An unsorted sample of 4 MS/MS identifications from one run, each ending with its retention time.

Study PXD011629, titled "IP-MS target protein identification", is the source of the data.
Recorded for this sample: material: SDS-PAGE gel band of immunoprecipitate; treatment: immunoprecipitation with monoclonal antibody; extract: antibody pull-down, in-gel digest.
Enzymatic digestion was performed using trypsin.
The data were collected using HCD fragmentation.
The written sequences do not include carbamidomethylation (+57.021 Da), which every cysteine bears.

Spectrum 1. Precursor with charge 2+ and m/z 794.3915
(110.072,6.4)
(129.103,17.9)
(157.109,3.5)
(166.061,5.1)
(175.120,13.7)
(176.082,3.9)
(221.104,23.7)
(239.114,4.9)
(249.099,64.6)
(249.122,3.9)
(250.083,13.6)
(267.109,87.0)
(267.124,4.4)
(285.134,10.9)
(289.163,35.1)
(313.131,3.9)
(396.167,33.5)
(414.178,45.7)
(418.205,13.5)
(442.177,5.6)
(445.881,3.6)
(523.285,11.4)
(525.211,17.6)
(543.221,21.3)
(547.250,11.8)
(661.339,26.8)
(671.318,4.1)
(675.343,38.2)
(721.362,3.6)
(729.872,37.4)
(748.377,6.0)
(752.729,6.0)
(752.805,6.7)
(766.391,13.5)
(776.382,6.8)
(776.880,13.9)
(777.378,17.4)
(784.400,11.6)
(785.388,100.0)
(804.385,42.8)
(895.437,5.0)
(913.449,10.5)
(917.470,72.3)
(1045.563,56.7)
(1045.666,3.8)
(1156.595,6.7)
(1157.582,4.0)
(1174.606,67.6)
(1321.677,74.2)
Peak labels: 175.120: y1; 289.163: y2; 418.205: y3; 547.250: y4; 675.343: y5; 804.385: y6; 917.470: y7; 1045.563: y8; 523.285: y8^2; 1174.606: y9; 1321.677: y10; 661.339: y10^2; 729.872: y11^2; 267.109: b2; 414.178: b3; 543.221: b4; 671.318: b5; 784.400: b6; 913.449: b7; 157.109: y1-18; 1156.595: y9-18; 1157.582: y9-17; 721.362: y11-17^2; 249.099: b2-18; 396.167: b3-18; 525.211: b4-18; 766.391: b6-18; 895.437: b7-18; 239.114: a2; 785.388: precursor-18^2; 285.134: int(HF); 110.072: imm H
Top candidate: EHFEKLEKEENR
Assignment confidence: firm, 99%
Not ruled out: none found
RT (min): 21.6

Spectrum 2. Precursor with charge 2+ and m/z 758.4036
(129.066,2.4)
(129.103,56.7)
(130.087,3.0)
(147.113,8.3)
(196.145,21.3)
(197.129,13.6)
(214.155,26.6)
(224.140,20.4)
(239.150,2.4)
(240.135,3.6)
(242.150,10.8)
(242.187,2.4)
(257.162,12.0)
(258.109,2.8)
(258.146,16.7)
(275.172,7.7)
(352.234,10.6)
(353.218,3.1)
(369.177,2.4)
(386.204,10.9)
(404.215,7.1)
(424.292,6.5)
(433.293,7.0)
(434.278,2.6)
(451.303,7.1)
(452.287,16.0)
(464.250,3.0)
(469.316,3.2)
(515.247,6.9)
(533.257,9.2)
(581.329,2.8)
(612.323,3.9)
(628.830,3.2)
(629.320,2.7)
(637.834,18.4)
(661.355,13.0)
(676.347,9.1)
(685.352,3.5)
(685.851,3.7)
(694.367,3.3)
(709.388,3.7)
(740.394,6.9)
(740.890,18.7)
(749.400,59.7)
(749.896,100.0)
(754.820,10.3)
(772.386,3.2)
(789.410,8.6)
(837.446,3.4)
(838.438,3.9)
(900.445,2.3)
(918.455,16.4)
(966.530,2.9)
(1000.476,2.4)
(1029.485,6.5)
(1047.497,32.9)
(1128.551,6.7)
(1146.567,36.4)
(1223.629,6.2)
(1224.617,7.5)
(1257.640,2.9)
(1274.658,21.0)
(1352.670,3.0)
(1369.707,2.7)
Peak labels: 147.113: y1; 275.172: y2; 404.215: y3; 533.257: y4; 661.355: y5; 789.410: y6; 918.455: y7; 1047.497: y8; 1146.567: y9; 1274.658: y10; 637.834: y10^2; 242.150: b2; 469.316: b4; 1369.707: b11; 685.352: b11^2; 129.103: y1-18; 130.087: y1-17; 257.162: y2-18; 258.146: y2-17; 386.204: y3-18; 515.247: y4-18; 772.386: y6-17; 900.445: y7-18; 1029.485: y8-18; 1128.551: y9-18; 1257.640: y10-17; 628.830: y10-18^2; 629.320: y10-17^2; 224.140: b2-18; 352.234: b3-18; 353.218: b3-17; 451.303: b4-18; 452.287: b4-17; 581.329: b5-17; 709.388: b6-18; 837.446: b7-18; 838.438: b7-17; 966.530: b8-17; 1223.629: b10-18; 1224.617: b10-17; 612.323: b10-18^2; 1352.670: b11-17; 676.347: b11-18^2; 214.155: a2; 749.400: precursor-18^2; 749.896: precursor-17^2; 242.187: int(LK); 258.109: int(EQ); 685.851: b11^2+i
Top candidate: QLKVEEQKEEQK
Assignment confidence: firm, 99%
Not ruled out: none found
RT (min): 20.5

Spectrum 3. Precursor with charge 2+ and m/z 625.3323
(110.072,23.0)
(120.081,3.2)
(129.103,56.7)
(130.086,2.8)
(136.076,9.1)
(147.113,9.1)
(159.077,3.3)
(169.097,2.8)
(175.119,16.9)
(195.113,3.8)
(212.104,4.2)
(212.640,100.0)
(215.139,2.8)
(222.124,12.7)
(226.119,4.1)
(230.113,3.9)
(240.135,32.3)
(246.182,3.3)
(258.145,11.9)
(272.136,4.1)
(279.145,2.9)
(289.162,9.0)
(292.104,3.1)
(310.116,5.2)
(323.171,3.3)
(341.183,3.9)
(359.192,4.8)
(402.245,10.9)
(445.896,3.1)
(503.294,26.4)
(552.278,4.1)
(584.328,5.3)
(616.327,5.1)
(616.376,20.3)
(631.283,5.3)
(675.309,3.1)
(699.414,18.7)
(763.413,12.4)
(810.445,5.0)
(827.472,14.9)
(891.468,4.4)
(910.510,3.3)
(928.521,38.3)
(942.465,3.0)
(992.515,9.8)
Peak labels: 175.119: y1; 289.162: y2; 402.245: y3; 503.294: y4; 616.376: y5; 763.413: y6; 891.468: y7; 992.515: y8; 258.145: b2; 359.192: b3; 272.136: y2-17; 699.414: y6-64; 827.472: y7-64; 928.521: y8-64; 240.135: b2-18; 341.183: b3-18; 616.327: precursor-18^2
Top candidate: EKTQM[+15.9949]ITINR
Assignment confidence: firm, 99%
Not ruled out: none found
RT (min): 24.7

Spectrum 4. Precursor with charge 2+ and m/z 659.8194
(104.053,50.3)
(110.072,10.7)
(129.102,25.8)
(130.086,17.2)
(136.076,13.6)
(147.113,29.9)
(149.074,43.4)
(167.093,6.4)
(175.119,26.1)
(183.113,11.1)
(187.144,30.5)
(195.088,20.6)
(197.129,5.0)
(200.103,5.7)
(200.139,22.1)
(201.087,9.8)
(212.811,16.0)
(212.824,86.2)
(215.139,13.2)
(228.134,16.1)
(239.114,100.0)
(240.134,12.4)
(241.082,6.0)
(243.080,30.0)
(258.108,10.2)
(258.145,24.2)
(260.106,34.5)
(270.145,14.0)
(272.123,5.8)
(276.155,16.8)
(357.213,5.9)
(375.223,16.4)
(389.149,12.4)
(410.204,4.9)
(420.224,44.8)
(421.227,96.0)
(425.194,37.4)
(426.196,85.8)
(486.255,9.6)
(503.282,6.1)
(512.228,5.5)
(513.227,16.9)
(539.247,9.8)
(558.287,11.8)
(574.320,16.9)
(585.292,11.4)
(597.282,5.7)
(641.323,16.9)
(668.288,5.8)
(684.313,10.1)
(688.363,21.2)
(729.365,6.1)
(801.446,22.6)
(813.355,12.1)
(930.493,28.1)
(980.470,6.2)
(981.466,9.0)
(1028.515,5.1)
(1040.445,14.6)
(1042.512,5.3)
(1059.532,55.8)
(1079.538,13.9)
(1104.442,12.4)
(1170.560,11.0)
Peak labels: 147.113: y1; 276.155: y2; 375.223: y3; 503.282: y4; 574.320: y5; 688.363: y6; 801.446: y7; 930.493: y8; 1059.532: y9; 260.106: b2; 389.149: b3; 129.102: y1-18; 130.086: y1-17; 258.145: y2-18; 357.213: y3-18; 486.255: y4-17; 1042.512: y9-17; 1170.560: y10-17; 585.292: y10-18^2; 243.080: b2-17; 104.053: imm M
Top candidate: MQEELNAQVEK
Assignment confidence: firm, 99%
Not ruled out: none found
RT (min): 27.6